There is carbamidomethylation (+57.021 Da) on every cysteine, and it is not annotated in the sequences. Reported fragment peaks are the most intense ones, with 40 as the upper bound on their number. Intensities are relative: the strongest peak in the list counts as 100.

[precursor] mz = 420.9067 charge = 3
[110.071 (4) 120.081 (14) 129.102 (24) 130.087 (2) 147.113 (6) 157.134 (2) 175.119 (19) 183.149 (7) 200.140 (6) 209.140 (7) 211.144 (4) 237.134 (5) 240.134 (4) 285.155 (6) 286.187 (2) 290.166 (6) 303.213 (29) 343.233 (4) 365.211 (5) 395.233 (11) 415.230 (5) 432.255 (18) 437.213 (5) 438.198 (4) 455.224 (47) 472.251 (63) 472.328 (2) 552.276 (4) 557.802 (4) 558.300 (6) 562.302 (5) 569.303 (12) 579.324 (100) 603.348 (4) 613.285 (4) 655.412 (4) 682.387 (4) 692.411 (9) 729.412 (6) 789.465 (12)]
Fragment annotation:
175.119	y1
303.213	y2
432.255	y3
579.324	y4
290.166	y4^2+
692.411	y5
789.465	y6
395.233	y6^2+
472.251	b4
569.303	b5
285.155	b5^2+
682.387	b6
415.230	b7^2+
286.187	y2-NH3
562.302	y4-NH3
557.802	y9-H2O^2+
558.300	y9-NH3^2+
240.134	b2-NH3
120.081	b2-H2O^2+
455.224	b4-NH3
552.276	b5-NH3
183.149	PL-CO internal
211.144	PL internal
First choice: KQTNPLFEKR - firm
Modifications: none
Chemical formula: C56H93N17O16
Precursor error: -0.3 ppm
Intensity explained: 80%
Cleavages seen: 6 of 9
Source protein: 60S ribosomal protein L7a (A0A7M6UVP5)
Location: 28-37
Organism: Nasonia vitripennis
Observed mass: 1259.698 Da
Stretches of unproven order: K1-N4

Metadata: Sample species: Nasonia vitripennis. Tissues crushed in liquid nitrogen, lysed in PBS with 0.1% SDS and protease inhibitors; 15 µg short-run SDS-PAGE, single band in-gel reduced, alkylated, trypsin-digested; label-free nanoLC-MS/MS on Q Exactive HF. Protease for the digest: trypsin. Spectra from Q Exactive HF.